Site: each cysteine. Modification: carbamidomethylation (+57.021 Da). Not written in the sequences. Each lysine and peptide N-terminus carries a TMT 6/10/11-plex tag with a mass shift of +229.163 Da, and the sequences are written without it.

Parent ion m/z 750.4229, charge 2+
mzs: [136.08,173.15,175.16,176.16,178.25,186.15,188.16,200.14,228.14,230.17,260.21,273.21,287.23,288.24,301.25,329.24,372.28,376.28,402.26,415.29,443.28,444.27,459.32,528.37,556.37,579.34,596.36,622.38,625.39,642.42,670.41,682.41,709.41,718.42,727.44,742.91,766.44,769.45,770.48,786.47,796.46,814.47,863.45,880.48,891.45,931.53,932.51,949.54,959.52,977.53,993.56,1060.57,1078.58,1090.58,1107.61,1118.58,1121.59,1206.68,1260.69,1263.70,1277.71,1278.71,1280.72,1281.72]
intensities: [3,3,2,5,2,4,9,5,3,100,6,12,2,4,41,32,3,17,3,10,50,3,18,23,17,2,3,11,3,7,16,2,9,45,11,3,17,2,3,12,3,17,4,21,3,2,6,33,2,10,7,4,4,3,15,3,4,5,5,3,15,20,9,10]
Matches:
1. VNINGSYM(+15.99)K (99%)
Modifications: oxidation on M8
Elemental formula: C60[13C]8H112N14[15N]2O19S
Calculated mass: 1498.8219 Da
Backbone bonds with an ion: 8 of 8
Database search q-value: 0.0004
Marked peaks:
m/z 230.17: tag ion
m/z 443.28: b2+
m/z 718.42: parent-CH4SO++
m/z 301.25: a1+
m/z 949.54: a7+
m/z 329.24: b1+
m/z 528.37: a3+
m/z 880.48: y6-CH4SO+
m/z 459.32: y2-CH4SO+
m/z 814.47: b6+
m/z 376.28: y1+
m/z 766.44: y5-CH4SO+
m/z 556.37: b3+
m/z 670.41: b4+
m/z 1107.61: y8-CH4SO+
m/z 786.47: a6+
m/z 622.38: y3-CH4SO+
m/z 727.44: b5+
m/z 415.29: a2+
m/z 977.53: b7+
m/z 709.41: y4-CH4SO+
m/z 993.56: y7-CH4SO+
m/z 642.42: a4+
m/z 1060.57: b8-CH4SO+
m/z 796.46: b6-H2O+
m/z 136.08: immonium Y
m/z 959.52: b7-H2O+

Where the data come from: The sample analysed here came from Desulfitobacterium hafniense DCB-2. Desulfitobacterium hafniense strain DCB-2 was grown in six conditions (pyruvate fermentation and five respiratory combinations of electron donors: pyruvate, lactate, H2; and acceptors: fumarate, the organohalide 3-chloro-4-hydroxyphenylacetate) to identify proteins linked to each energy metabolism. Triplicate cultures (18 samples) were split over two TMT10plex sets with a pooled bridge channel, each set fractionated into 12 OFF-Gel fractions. Sample conditions: strain: DCB-2; material: cells; extract: OFF-Gel peptide fraction; fraction: 12. The protein sample was treated with trypsin for digestion. Instrument and fragmentation method: Orbitrap Fusion Lumos, HCD.